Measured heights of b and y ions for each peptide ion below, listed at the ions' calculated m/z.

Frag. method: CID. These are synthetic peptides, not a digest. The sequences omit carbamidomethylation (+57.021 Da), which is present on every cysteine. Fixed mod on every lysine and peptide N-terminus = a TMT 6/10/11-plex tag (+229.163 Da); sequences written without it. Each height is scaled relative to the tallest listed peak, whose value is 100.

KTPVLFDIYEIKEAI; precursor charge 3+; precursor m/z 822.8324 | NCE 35
```
add_peak(1582.8929, 1) y11
add_peak(1469.8090, 4) y10
add_peak(1372.8605, 4) b8
add_peak(1322.7405, 6) y9
add_peak(1259.7764, 7) b7
add_peak(1207.7135, 14) y8
add_peak(1168.1976, 1) b14++
add_peak(1144.7494, 3) b6
add_peak(1132.6791, 4) b13++
add_peak(1094.6295, 31) y7
add_peak(1068.1578, 4) b12++
add_peak(997.6810, 6) b5
add_peak(931.5662, 26) y6
add_peak(890.0107, 17) y13++
add_peak(884.5970, 4) b4
add_peak(832.9868, 39) b10++
add_peak(802.5236, 26) y5
add_peak(791.9501, 6) y11++
add_peak(785.5286, 10) b3
add_peak(768.4655, 33) b9++
add_peak(735.4081, 1) y10++
add_peak(689.4395, 29) y4
add_peak(688.4758, 21) b2
add_peak(686.9338, 76) b8++
add_peak(630.3918, 100) b7++
add_peak(604.3604, 1) y8++
add_peak(587.4281, 4) b1
add_peak(572.8784, 13) b6++
add_peak(499.3441, 21) b5++
add_peak(442.8021, 13) b4++
add_peak(344.7415, 3) b2++
add_peak(294.2177, 1) b1++
```

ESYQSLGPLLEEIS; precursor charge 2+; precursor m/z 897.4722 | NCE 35
```
add_peak(1575.8104, 2) b12
add_peak(1446.7678, 4) b11
add_peak(1317.7252, 11) b10
add_peak(1204.6411, 9) b9
add_peak(1185.6361, 2) y11
add_peak(1057.5775, 9) y10
add_peak(994.5043, 17) b7
add_peak(970.5455, 5) y9
add_peak(937.4828, 100) b6
add_peak(857.4615, 71) y8
add_peak(824.3987, 9) b5
add_peak(800.4400, 10) y7
add_peak(737.3668, 18) b4
add_peak(609.3082, 3) b3
add_peak(590.3032, 2) y5
add_peak(477.2191, 2) y4
add_peak(359.2128, 1) b1
```

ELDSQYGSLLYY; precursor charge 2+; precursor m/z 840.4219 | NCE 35
```
add_peak(1335.6993, 100) b10
add_peak(1222.6154, 57) b9
add_peak(1109.5312, 21) b8
add_peak(965.4777, 21) b6
add_peak(878.4294, 14) y7
add_peak(802.4144, 21) b5
add_peak(715.3661, 14) y6
add_peak(571.3126, 7) y4
add_peak(458.2286, 14) y3
add_peak(345.1445, 50) y2
```

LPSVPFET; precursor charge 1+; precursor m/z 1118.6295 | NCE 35
```
add_peak(999.5712, 56) b7
add_peak(870.5287, 10) b6
add_peak(776.3825, 56) y7
add_peak(723.4603, 2) b5
add_peak(626.4075, 100) b4
add_peak(592.2977, 3) y5
add_peak(527.3391, 24) b3
add_peak(493.2293, 30) y4
add_peak(440.3070, 3) b2
add_peak(396.1765, 2) y3
add_peak(343.2543, 18) b1
```

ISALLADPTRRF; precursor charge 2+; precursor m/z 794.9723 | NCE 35
```
add_peak(1267.7572, 2) b10
add_peak(913.5556, 100) b7
add_peak(862.4530, 1) y7
add_peak(798.5287, 3) b6
add_peak(727.4915, 8) b5
add_peak(712.4328, 23) b11++
add_peak(676.3889, 51) y5
add_peak(634.3822, 10) b10++
add_peak(614.4075, 9) b4
add_peak(501.3234, 5) b3
add_peak(430.2863, 2) b2
add_peak(343.2543, 3) b1
add_peak(322.1874, 2) y2
```

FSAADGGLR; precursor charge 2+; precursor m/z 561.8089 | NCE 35
```
add_peak(948.4988, 11) b8
add_peak(835.4147, 15) b7
add_peak(778.3933, 3) b6
add_peak(746.3792, 13) y8
add_peak(721.3718, 100) b5
add_peak(659.3471, 4) y7
add_peak(606.3448, 6) b4
add_peak(588.3100, 2) y6
add_peak(535.3077, 6) b3
add_peak(517.2729, 5) y5
add_peak(464.2707, 4) b2
add_peak(402.2459, 94) y4
add_peak(377.2386, 8) b1
add_peak(175.1190, 6) y1
```

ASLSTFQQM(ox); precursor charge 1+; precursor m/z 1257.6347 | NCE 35
```
add_peak(1092.5887, 100) b8
add_peak(964.5301, 72) b7
add_peak(957.4346, 5) y8
add_peak(870.4026, 1) y7
add_peak(836.4716, 40) b6
add_peak(757.3185, 3) y6
add_peak(689.4031, 23) b5
add_peak(670.2865, 1) y5
add_peak(588.3555, 17) b4
add_peak(569.2388, 1) y4
add_peak(501.3234, 12) b3
add_peak(388.2393, 4) b2
```

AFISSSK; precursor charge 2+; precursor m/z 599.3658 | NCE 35
```
add_peak(897.5243, 59) y6
add_peak(822.4559, 9) b6
add_peak(750.4559, 57) y5
add_peak(735.4238, 9) b5
add_peak(648.3918, 23) b4
add_peak(637.3718, 100) y4
add_peak(561.3598, 75) b3
add_peak(550.3398, 32) y3
add_peak(463.3078, 22) y2
add_peak(449.2658, 12) y6++
add_peak(448.2757, 73) b2
add_peak(376.2757, 23) y1
add_peak(375.7316, 2) y5++
add_peak(319.1895, 2) y4++
add_peak(301.2073, 40) b1
```

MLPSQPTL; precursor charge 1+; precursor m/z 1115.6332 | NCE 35
```
add_peak(984.5386, 18) b7
add_peak(883.4909, 2) b6
add_peak(786.4381, 100) b5
add_peak(755.4298, 17) y7
add_peak(658.3796, 12) b4
add_peak(642.3457, 17) y6
add_peak(571.3475, 2) b3
add_peak(474.2948, 46) b2
add_peak(458.2609, 1) y4
add_peak(361.2107, 13) b1
add_peak(330.2024, 1) y3
```

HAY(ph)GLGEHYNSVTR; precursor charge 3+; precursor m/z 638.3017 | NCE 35
```
add_peak(1232.6018, 1) y11
add_peak(1175.5803, 1) y10
add_peak(1174.5244, 1) b8
add_peak(1062.4963, 9) y9
add_peak(1037.4655, 46) b7
add_peak(1005.4749, 5) y8
add_peak(908.4229, 16) b6
add_peak(876.4323, 24) y7
add_peak(869.8930, 11) b13++
add_peak(851.4014, 34) b5
add_peak(819.3692, 2) b12++
add_peak(773.8380, 11) y13++
add_peak(769.8350, 6) b11++
add_peak(739.3734, 99) y6
add_peak(738.3174, 26) b4
add_peak(726.3190, 20) b10++
add_peak(681.2959, 8) b3
add_peak(669.2975, 20) b9++
add_peak(616.8046, 100) y11++
add_peak(588.2938, 15) y10++
add_peak(587.7658, 85) b8++
add_peak(576.3100, 70) y5
add_peak(531.7518, 38) y9++
add_peak(519.2364, 11) b7++
add_peak(503.2411, 9) y8++
add_peak(462.2671, 18) y4
add_peak(454.7151, 16) b6++
add_peak(438.2662, 52) b2
add_peak(426.2043, 7) b5++
add_peak(375.2350, 6) y3
add_peak(370.1903, 5) y6++
add_peak(369.6623, 18) b4++
add_peak(367.2291, 10) b1
add_peak(341.1516, 8) b3++
add_peak(288.6586, 2) y5++
add_peak(276.1666, 4) y2
add_peak(219.6367, 1) b2++
```

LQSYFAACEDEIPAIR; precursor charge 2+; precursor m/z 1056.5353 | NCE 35
```
add_peak(1937.9517, 9) b15
add_peak(1824.8676, 2) b14
add_peak(1769.8163, 14) y15
add_peak(1753.8304, 14) b13
add_peak(1656.7777, 45) b12
add_peak(1641.7577, 21) y14
add_peak(1554.7257, 25) y13
add_peak(1543.6936, 49) b11
add_peak(1414.6510, 70) b10
add_peak(1391.6624, 37) y12
add_peak(1299.6241, 21) b9
add_peak(1244.5940, 36) y11
add_peak(1173.5569, 33) y10
add_peak(1170.5815, 12) b8
add_peak(1102.5198, 26) y9
add_peak(1010.5508, 55) b7
add_peak(942.4891, 9) y8
add_peak(939.5137, 47) b6
add_peak(885.4118, 3) y15++
add_peak(868.4766, 46) b5
add_peak(821.3825, 1) y14++
add_peak(813.4465, 26) y7
add_peak(777.8665, 2) y13++
add_peak(721.4082, 27) b4
add_peak(698.4196, 100) y6
add_peak(622.8006, 3) y11++
add_peak(587.2820, 6) y10++
add_peak(569.3770, 62) y5
add_peak(558.3448, 21) b3
add_peak(551.7635, 3) y9++
add_peak(471.3128, 26) b2
add_peak(456.2929, 44) y4
add_peak(343.2543, 16) b1
```

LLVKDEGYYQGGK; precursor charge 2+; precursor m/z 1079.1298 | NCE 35
```
add_peak(1815.0052, 8) y12
add_peak(1781.9838, 4) b12
add_peak(1724.9624, 3) b11
add_peak(1701.9213, 12) y11
add_peak(1667.9409, 11) b10
add_peak(1602.8528, 17) y10
add_peak(1539.8823, 11) b9
add_peak(1376.8190, 16) b8
add_peak(1245.5948, 24) y9
add_peak(1213.7556, 7) b7
add_peak(1156.7341, 24) b6
add_peak(1130.5680, 73) y8
add_peak(1027.6915, 100) b5
add_peak(1001.5254, 72) y7
add_peak(944.5039, 8) y6
add_peak(912.6647, 19) b4
add_peak(908.0063, 27) y12++
add_peak(891.4955, 3) b12++
add_peak(851.4642, 11) y11++
add_peak(834.4741, 6) b10++
add_peak(801.9301, 8) y10++
add_peak(781.4406, 22) y5
add_peak(770.4448, 2) b9++
add_peak(688.9131, 2) b8++
add_peak(618.3773, 8) y4
add_peak(578.8707, 1) b6++
add_peak(555.4067, 11) b3
add_peak(490.3187, 14) y3
add_peak(472.7556, 2) y6++
add_peak(456.3383, 12) b2
add_peak(433.2972, 5) y2
add_peak(376.2757, 4) y1
add_peak(343.2543, 6) b1
```